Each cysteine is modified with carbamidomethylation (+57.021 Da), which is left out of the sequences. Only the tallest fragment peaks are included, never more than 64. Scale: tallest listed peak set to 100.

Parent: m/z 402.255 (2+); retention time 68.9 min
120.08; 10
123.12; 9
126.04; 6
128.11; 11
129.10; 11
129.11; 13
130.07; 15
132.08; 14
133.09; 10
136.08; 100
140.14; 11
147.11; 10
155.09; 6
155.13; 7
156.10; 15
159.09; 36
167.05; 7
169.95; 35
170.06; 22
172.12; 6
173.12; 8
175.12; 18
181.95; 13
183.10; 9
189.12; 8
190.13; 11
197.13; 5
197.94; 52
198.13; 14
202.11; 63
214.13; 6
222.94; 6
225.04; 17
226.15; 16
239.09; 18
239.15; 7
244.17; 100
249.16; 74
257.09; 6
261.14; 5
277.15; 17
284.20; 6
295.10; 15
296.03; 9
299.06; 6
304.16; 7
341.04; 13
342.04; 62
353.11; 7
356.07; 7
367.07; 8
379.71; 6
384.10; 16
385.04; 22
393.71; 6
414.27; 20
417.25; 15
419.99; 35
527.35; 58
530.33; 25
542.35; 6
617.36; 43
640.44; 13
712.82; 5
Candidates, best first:
  YLIGLPK - 95%
Modifications: none | Formula: C40H66N8O9 | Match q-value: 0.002 | Protein match: Oxysterol-binding protein (A0A0F7SVL9) | Protein's organism: Phaffia rhodozyma | Order not fixed by the main ion series: G4-L5
Identified fragments: 136.08: Imm-Y, 244.17: y2, 249.16: a2, 527.35: y5, 414.27: y4, 277.15: b2, 226.15: y2-H2O, 640.44: y6, 129.10: y1-H2O, 147.11: y1, 284.20: LIG internal

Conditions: The sample material stems from Phaffia rhodozyma. Sample conditions: strain: CBS 6938; material: cells; time: 12 h culture; extract: K-ε-GG ubiquitin remnant peptide enrichment. Proteolytic enzyme: trypsin. The peptide ions were fragmented by HCD; the mass spectrometer was Q Exactive HF-X.